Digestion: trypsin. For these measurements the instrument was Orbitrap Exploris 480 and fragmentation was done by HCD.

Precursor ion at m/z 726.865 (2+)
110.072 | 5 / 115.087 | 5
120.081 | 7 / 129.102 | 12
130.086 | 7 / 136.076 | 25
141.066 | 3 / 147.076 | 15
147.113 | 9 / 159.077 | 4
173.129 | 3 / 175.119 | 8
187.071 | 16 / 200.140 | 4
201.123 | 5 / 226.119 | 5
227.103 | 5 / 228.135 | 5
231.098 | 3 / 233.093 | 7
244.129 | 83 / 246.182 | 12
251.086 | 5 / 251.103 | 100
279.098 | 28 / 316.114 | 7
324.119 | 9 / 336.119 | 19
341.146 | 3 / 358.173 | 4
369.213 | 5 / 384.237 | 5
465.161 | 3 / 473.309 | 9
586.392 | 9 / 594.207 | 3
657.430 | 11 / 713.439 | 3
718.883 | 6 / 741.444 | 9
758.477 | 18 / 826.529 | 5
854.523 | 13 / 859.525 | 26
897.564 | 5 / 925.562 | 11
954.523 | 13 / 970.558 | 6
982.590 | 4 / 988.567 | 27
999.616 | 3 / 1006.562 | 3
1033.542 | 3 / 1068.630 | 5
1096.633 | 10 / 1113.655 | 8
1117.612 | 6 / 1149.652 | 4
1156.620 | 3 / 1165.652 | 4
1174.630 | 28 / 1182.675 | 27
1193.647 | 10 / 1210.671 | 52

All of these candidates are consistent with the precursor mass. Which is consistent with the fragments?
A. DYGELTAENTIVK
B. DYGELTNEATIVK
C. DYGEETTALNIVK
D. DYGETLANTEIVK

C
Series b and y, matched ions: 8 for A, 8 for B, 14 for C and 8 for D.

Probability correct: 99%
Matched peaks:
129.102  y1-H2O+
130.086  y1-NH3+
136.076  imm. Y
147.113  y1+
159.077  int GE-CO
187.071  int GE
200.140  int LN-CO
228.135  int LN
231.098  int ET
246.182  y2+
251.103  a2+
279.098  b2+
316.114  int GEE
336.119  b3+
465.161  b4+
473.309  y4+
586.392  y5+
594.207  b5+
657.430  y6+
741.444  y7-NH3+
758.477  y7+
859.525  y8+
970.558  y9-H2O+
988.567  y9+
1117.612  y10+
1156.620  y11-H2O+
1174.630  y11+